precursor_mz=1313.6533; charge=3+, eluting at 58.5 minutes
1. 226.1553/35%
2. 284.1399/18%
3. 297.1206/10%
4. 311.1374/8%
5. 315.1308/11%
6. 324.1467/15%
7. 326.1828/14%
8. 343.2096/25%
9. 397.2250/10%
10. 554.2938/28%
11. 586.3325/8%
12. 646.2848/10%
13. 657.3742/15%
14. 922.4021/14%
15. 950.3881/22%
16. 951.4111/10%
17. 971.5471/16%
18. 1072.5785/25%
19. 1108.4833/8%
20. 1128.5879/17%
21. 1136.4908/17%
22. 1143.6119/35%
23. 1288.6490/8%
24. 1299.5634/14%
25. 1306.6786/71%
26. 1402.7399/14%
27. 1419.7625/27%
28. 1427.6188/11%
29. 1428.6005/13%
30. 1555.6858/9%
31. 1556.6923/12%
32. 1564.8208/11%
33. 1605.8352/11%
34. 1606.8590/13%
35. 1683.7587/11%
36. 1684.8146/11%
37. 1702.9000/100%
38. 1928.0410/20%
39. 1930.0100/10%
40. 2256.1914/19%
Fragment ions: 226.1553 is KP internal | 284.1399 is PW internal | 315.1308 is b4-H2O | 324.1467 is HW internal | 326.1828 is y3-NH3 | 343.2096 is y3 | 397.2250 is PWI internal | 554.2938 is PGSSPK internal | 586.3325 is y6 | 657.3742 is y7 | 950.3881 is b9 | 1072.5785 is y11 | 1128.5879 is y22++ | 1136.4908 is b10 | 1143.6119 is y12 | 1288.6490 is y13-H2O | 1299.5634 is b11 | 1306.6786 is y13 | 1402.7399 is y14-NH3 | 1419.7625 is y14 | 1427.6188 is b12 | 1555.6858 is b13 | 1556.6923 is b13 M+1 | 1605.8352 is y15 | 1683.7587 is b14 | 1702.9000 is y16 | 1928.0410 is y18 | 2256.1914 is y22
Top hit: ASSSVSYMHWYQQKPGSSPKPWIYATSNLASGVPAR [0.90]
Molecular formula: C178H264N48O52S
Theoretical neutral mass: 3937.9210 Da
Bonds covered: 16 of 35
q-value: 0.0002
Measured neutral mass: 3937.938 Da

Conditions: Enzyme: trypsin. Spectra were acquired by HCD fragmentation; the instrument was Q Exactive.